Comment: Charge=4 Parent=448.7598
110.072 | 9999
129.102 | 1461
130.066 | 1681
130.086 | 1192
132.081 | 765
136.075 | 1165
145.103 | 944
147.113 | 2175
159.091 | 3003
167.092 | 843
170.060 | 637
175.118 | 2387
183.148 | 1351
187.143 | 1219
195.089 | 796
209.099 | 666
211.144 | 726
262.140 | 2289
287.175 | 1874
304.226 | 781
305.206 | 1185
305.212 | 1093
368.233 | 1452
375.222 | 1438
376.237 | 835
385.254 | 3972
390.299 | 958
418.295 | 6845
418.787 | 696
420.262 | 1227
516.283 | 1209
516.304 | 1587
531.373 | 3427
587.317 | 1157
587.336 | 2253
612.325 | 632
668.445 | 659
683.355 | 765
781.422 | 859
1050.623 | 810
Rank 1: [iTRAQ8plex]-LLHTLEGHAMPIR (prob. 0.99)
Formula: C73[13C]7H134N23[15N]O20S
Precursor mass error: -1.7 ppm
Bonds covered: 8 of 12
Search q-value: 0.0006
Protein: Superkiller complex protein 8 (WDR61, A0ABI7Z344)
Protein positions: 266-278
Order taken from the database: T4-E6, G7-H8, P11-I12
Assigned peaks:
110.07 H immonium
167.09 int(GH-CO)
175.12 y1+
183.15 int(PI-CO)
195.09 int(GH)
211.14 int(PI)
305.21 tag ion
368.23 y3-NH3+
376.24 b4-H2O++
385.25 y3+
390.30 a1+
418.30 b1+
516.30 y4+
531.37 b2+
587.34 y5+
668.45 b3+
781.42 y7+
1050.62 b7-H2O+

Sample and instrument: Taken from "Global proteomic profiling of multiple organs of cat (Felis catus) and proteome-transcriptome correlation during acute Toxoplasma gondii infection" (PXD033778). Organism(s): Felis catus. Recorded for this sample: time: 7 days post-infection. Enzyme: trypsin. The instrument was TripleTOF 5600.